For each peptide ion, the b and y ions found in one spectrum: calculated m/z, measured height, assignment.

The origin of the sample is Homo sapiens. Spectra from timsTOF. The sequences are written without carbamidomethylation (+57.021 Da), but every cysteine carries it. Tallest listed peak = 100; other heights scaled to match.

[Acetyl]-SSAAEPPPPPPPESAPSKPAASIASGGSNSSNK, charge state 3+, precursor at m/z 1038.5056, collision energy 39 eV
781.89 ... 100 y17++
1313.66 ... 77 y28++
359.16 ... 76 b4+
1378.18 ... 76 y29++
585.25 ... 70 b6+
682.30 ... 65 b7+
488.20 ... 64 b5+
876.41 ... 56 b9+
1265.13 ... 44 y27++
1022.50 ... 42 y22++
288.12 ... 37 b3+

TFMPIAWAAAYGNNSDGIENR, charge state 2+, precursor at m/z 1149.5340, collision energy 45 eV
790.37 ... 100 y7+
531.29 ... 80 y4+
418.20 ... 77 y3+
590.30 ... 76 b5+
703.34 ... 75 y6+
661.34 ... 74 b6+
1309.58 ... 71 y12+
1451.65 ... 70 y14+
380.16 ... 70 b3+
1060.53 ... 66 b10+
847.42 ... 65 b7+
249.12 ... 64 b2+
1018.45 ... 60 y9+
1238.54 ... 56 y11+
989.49 ... 55 b9+
918.45 ... 51 b8+
1075.48 ... 51 y10+
588.31 ... 46 y5+
1637.73 ... 39 y15+
904.41 ... 35 y8+
1223.59 ... 28 b11+
1380.61 ... 28 y13+

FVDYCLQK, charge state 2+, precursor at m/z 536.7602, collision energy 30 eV
826.38 ... 100 y6+
548.29 ... 48 y4+
388.26 ... 41 y3+
925.44 ... 40 y7+
711.35 ... 31 y5+
685.27 ... 29 b5+
362.17 ... 28 b3+
275.17 ... 23 y2+
926.41 ... 19 b7+
247.14 ... 19 b2+
525.23 ... 16 b4+

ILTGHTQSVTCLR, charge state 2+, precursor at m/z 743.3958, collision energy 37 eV
838.44 ... 100 b8+
1158.57 ... 81 y10+
522.30 ... 74 b5+
735.38 ... 70 y6+
648.35 ... 66 y5+
623.35 ... 61 b6+
288.20 ... 60 y2+
1259.62 ... 58 y11+
1038.56 ... 56 b10+
863.44 ... 55 y7+
1101.55 ... 51 y9+
964.49 ... 47 y8+
549.28 ... 46 y4+
751.41 ... 19 b7+
385.24 ... 15 b4+

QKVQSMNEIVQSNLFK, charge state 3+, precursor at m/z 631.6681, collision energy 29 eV
835.47 ... 100 y7+
418.24 ... 50 y7++
873.95 ... 50 b15++
474.78 ... 40 y8++
736.40 ... 40 y6+
529.77 ... 35 b9++
521.31 ... 34 y4+
294.18 ... 33 y2+
608.34 ... 32 y5+
473.23 ... 29 b8++
484.29 ... 29 b4+
705.36 ... 28 y12++
643.33 ... 27 b11++
945.45 ... 26 b8+
1077.59 ... 25 y9+
816.40 ... 19 b7+
948.55 ... 19 y8+
1058.53 ... 14 b9+
702.36 ... 12 b6+
1157.60 ... 10 b10+

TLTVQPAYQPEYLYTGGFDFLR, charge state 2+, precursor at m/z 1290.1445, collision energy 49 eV
435.27 ... 100 y3+
811.41 ... 78 y7+
874.47 ... 72 b8+
1577.76 ... 44 y13+
711.40 ... 42 b7+
415.26 ... 40 b4+
1504.77 ... 38 b13+
1188.60 ... 36 y10+
1228.62 ... 34 b11+
543.31 ... 32 b5+
1075.52 ... 30 y9+
754.39 ... 25 y6+
1002.53 ... 23 b9+
912.46 ... 22 y8+

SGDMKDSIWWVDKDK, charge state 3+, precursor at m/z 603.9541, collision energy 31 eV
604.33 ... 100 y5+
505.26 ... 54 y4+
391.13 ... 47 b4+
775.89 ... 45 y12++
834.37 ... 41 b8+
262.14 ... 40 y2+
1206.52 ... 40 b10+
588.81 ... 38 y9++
861.91 ... 38 y14++
790.41 ... 35 y6+
519.22 ... 29 b5+
832.37 ... 29 b14++
721.28 ... 27 b7+
1020.45 ... 26 b9+
634.25 ... 24 b6+
1291.63 ... 24 y10+
976.49 ... 19 y7+
390.23 ... 17 y3+
1089.57 ... 17 y8+
833.40 ... 12 y13++

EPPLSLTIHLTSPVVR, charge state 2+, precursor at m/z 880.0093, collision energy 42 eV
470.31 ... 100 y4+
908.53 ... 98 y8+
988.55 ... 96 b9+
227.10 ... 87 b2+
738.40 ... 81 b7+
1235.75 ... 81 y11+
324.16 ... 75 b3+
658.39 ... 74 y6+
1122.66 ... 72 y10+
524.27 ... 71 b5+
1021.62 ... 65 y9+
771.47 ... 59 y7+
637.36 ... 55 b6+
1101.63 ... 50 b10+
1532.92 ... 37 y14+
437.24 ... 35 b4+
1322.78 ... 33 y12+
557.34 ... 31 y5+
851.49 ... 25 b8+

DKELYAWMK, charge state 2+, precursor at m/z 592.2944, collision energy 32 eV
940.46 ... 100 y7+
535.27 ... 92 y4+
698.33 ... 83 y5+
278.15 ... 58 y2+
464.23 ... 49 y3+
811.42 ... 49 y6+
244.13 ... 45 b2+
373.17 ... 39 b3+
649.32 ... 37 b5+
720.36 ... 20 b6+

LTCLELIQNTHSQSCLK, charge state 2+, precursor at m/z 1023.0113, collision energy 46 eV
843.46 ... 100 b7+
859.41 ... 99 y7+
488.25 ... 84 b4+
1202.56 ... 60 y10+
375.17 ... 52 b3+
635.32 ... 46 y5+
1315.64 ... 38 y11+
1074.50 ... 34 y9+
730.38 ... 33 b6+